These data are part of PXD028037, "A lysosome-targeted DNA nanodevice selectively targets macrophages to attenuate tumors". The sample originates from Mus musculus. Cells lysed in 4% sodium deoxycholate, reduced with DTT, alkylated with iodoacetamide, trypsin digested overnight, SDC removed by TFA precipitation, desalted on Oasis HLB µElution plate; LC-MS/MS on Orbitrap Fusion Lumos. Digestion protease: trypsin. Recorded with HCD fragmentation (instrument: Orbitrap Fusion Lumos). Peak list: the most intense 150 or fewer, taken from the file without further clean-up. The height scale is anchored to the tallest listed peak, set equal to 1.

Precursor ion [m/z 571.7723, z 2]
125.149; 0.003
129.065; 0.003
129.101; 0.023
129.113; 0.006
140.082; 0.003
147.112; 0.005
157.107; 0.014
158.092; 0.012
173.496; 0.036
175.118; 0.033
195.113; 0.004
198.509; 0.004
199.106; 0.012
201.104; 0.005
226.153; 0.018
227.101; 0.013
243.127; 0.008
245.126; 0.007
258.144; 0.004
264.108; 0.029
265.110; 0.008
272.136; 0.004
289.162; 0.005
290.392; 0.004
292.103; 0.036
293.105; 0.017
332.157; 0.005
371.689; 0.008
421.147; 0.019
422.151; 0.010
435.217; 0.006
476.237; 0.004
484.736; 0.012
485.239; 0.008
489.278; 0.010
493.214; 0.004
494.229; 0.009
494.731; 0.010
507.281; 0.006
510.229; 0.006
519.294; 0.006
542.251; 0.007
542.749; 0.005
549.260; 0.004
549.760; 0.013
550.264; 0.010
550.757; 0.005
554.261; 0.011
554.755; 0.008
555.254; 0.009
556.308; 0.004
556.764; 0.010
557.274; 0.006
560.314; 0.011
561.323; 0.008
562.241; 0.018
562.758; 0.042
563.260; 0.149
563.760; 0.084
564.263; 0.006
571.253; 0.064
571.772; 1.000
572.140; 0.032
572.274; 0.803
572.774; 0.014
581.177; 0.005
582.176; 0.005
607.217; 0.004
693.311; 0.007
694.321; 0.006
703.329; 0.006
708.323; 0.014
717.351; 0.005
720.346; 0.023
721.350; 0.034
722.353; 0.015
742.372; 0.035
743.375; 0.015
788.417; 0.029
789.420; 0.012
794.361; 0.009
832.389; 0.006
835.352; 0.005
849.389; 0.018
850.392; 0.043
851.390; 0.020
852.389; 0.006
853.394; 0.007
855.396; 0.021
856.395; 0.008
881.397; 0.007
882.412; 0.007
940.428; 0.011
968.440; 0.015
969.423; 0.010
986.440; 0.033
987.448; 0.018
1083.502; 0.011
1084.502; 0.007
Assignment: RMFGGSGTSSR 99%
Modified residues: none
Theoretical neutral mass: 1141.5298 Da
Precursor error: +0.2 ppm
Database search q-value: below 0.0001
Source protein: Vimentin (Vim, P20152)
Organism: Mus musculus
Neutral mass: 1141.530 Da
Peak annotations: 129.11 -> a1+ | 157.11 -> y1-H2O+ | 158.09 -> y1-NH3+ | 175.12 -> y1+ | 245.13 -> y2-NH3+ | 332.16 -> y3-NH3+ | 435.22 -> b3+ | 549.26 -> b5+ | 562.76 -> prec-H2O++ | 563.26 -> prec-NH3++ | 563.76 -> prec-NH3++ 13C | 564.26 -> prec-NH3++ 13C2 | 571.77 -> prec++ | 572.27 -> prec++ 13C | 572.77 -> prec++ 13C2 | 693.31 -> b7+ | 694.32 -> b7+ 13C | 708.32 -> y8+ | 794.36 -> b8+ | 853.39 -> a9+ | 855.40 -> y9+ | 856.40 -> y9+ 13C | 881.40 -> b9+ | 940.43 -> a10+ | 968.44 -> b10+ | 969.42 -> y10-NH3+ | 986.44 -> y10+ | 987.45 -> y10+ 13C